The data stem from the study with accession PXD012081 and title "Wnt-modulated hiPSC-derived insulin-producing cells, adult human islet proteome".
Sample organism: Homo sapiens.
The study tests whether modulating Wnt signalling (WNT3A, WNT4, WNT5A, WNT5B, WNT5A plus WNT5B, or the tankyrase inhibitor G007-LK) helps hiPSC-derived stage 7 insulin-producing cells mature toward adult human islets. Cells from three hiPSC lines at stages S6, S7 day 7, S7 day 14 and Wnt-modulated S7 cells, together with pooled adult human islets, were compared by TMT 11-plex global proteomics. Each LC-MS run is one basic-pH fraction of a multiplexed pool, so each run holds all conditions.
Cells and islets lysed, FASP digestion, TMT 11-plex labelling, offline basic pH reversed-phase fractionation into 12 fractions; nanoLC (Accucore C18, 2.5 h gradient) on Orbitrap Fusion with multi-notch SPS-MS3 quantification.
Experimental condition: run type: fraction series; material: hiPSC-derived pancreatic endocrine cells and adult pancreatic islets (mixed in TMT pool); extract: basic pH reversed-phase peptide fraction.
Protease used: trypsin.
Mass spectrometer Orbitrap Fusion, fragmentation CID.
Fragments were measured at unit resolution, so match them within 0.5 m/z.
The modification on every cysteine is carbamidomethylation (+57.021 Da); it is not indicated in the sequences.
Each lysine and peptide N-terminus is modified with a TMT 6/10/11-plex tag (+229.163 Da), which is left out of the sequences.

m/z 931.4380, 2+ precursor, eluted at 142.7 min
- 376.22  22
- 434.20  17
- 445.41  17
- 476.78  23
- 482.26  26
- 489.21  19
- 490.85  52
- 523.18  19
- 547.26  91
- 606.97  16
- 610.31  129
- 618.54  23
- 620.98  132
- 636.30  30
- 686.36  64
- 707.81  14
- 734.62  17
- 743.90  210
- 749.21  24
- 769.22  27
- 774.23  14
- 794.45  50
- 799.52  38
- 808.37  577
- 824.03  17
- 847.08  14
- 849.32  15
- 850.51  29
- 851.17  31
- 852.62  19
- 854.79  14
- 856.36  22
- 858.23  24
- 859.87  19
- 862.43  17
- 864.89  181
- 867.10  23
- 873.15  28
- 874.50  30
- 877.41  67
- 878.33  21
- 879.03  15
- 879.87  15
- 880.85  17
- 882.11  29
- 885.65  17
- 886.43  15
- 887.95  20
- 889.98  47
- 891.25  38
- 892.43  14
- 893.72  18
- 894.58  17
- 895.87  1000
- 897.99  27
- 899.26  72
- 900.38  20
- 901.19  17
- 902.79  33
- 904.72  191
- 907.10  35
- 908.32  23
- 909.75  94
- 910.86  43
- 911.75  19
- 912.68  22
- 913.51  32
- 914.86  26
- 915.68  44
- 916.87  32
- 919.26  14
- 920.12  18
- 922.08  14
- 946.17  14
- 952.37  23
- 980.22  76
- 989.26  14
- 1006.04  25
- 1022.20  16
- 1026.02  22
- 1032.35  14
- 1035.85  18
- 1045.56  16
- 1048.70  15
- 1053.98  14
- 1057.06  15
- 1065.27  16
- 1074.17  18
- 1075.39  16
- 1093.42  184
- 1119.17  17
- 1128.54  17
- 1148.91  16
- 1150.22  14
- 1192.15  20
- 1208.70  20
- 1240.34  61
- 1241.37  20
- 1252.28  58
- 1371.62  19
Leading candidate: DHQPCIIFMDEID [confident]
PTMs: only the fixed ones
Elemental formula: C78[13C]4H125N18[15N]O26S2
Precursor error: +1.4 ppm
Share of listed intensity explained: 37%
Bond coverage: 9 of 12
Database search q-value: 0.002
Observed mass: 1860.861 Da
Stretches of unproven order: D1-Q3, P4-C5
Annotation:
* 490.85 = y4
* 769.22 = y6
* 882.11 = y7
* 1252.28 = y10
* 610.31 = b3
* 867.10 = b5
* 980.22 = b6
* 1093.42 = b7
* 547.26 = b7^2
* 1240.34 = b8
* 620.98 = b8^2
* 743.90 = b10^2
* 808.37 = b11^2
* 864.89 = b12^2
* 1241.37 = b8 13C